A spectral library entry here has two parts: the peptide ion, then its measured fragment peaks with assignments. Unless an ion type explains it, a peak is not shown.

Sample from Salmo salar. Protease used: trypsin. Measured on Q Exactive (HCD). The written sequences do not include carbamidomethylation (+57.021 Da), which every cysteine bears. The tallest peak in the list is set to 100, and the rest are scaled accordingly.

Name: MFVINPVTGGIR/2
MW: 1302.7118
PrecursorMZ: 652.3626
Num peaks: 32
104.053 27 imm. M
120.081 26 imm. F
141.066 9 internal TG-H2O
143.118 11 internal GI-CO
159.076 14 internal TG
169.133 6 internal PV-CO
171.112 12 internal GI
173.129 6 internal VT-CO
175.119 13 y1
183.113 4 internal VT-H2O
185.165 14 internal VI-CO
197.128 5 internal PV
201.123 7 internal VT
213.160 6 internal VI
219.149 7 internal FV-CO
228.134 13 internal IN
247.144 8 internal FV
251.121 85 a2
279.116 100 b2
327.204 5 internal VIN
350.213 9 y7++
360.228 4 internal FVI
378.184 48 b3
402.246 6 y4
503.293 12 y5
602.360 5 y6
682.387 4 y7-NH3
699.415 78 y7
796.426 4 y8-NH3
813.457 61 y8
926.543 42 y9
1025.612 15 y10
Confidence: very high, 99%